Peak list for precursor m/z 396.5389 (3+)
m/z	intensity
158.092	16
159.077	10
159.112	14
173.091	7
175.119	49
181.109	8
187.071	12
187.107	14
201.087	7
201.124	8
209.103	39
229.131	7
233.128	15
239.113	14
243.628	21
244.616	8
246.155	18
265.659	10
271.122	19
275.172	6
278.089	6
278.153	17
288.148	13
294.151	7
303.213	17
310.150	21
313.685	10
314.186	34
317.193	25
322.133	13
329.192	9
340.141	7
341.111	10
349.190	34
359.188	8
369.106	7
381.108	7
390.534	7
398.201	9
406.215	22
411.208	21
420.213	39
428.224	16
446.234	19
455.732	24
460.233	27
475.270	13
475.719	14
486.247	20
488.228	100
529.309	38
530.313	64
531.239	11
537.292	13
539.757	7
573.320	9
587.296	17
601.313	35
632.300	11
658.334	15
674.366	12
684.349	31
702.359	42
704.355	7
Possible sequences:
- MRAEITHAMK	confident, 99%
PTMs: none
Chemical formula: C49H86N16O14S2
Calculated monoisotopic mass: 1186.5951 Da
Precursor mass error: -0.2 ppm
Explained intensity: 52%
Cleavages seen: 7 of 9
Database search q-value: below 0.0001
Fragment assignments: 488.228 is b4, 702.359 is b6, 420.213 is b7^2, 209.103 is int. HA, 601.313 is b5, 349.190 is y3, 684.349 is b6-18, 460.233 is a4, 455.732 is b8^2, 411.208 is b7-18^2, 310.150 is int. THA, 243.628 is y4^2, 486.247 is y4, 271.122 is b2-17, 278.153 is y2, 587.296 is y5, 239.113 is int. TH, 288.148 is b2, 674.366 is a6, 573.320 is a5, 181.109 is int. HA-28, 244.616 is b4^2, 359.188 is b3, 201.087 is int. AE, 390.534 is precursor-18^3, 173.091 is int. AE-28, 294.151 is y5^2, 340.141 is int. HAM

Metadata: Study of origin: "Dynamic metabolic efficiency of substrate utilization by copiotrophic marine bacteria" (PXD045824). Species in the dataset: Alteromonas macleodii and Ruegeria pomeroyi DSS-3. Conditions of this sample: strain: DSS-3; material: cells; medium: acetate. Proteins were proteolysed with trypsin. Instrument of acquisition: Orbitrap Fusion.